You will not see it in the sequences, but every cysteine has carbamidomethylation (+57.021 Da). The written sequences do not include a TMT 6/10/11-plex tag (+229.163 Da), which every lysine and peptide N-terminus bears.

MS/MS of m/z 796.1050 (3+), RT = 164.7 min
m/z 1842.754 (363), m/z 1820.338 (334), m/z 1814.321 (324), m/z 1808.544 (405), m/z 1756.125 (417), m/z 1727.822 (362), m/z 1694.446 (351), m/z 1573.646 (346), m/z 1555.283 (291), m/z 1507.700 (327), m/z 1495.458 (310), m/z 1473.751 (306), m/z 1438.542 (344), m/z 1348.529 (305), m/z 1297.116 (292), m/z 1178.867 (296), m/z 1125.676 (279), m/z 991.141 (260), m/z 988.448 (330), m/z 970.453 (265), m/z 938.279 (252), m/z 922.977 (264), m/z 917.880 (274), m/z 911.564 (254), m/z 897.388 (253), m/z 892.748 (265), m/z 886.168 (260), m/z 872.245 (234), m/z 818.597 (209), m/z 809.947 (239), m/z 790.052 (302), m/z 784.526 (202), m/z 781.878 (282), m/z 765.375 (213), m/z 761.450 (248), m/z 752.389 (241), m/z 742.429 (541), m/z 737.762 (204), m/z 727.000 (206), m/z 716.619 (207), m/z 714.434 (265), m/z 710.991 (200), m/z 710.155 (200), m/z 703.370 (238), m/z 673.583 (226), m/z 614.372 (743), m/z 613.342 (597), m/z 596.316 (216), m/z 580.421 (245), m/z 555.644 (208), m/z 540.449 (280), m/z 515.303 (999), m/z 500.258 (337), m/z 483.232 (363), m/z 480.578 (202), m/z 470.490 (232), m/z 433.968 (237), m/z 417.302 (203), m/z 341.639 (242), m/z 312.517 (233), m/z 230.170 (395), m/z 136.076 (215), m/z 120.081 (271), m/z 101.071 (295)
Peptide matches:
  GIDVQQVSLVINYDLPNNR | 0.90
Mods: only the fixed ones
Formula: C102[13C]4H173N28[15N]O33
Monoisotopic mass: 2385.2855 Da
Bond coverage: 5 of 18
Residues whose order the peaks leave open: G1-D3, Q6-D14, P16-R19
Ions assigned: y4 at 500.26 | y5 at 613.34 | b3 at 515.30 | b4 at 614.37 | b5 at 742.43 | y4-NH3 at 483.23 | y5-NH3 at 596.32 | y8-NH3 at 988.45 | a5 at 714.43 | imm(Q) at 101.07 | imm(Y) at 136.08 | cleaved tag at 230.17

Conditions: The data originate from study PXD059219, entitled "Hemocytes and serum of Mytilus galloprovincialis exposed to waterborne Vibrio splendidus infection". Taxonomy: Mytilus galloprovincialis. The proteins had been digested by trypsin. Instrument of acquisition: LTQ Orbitrap Elite.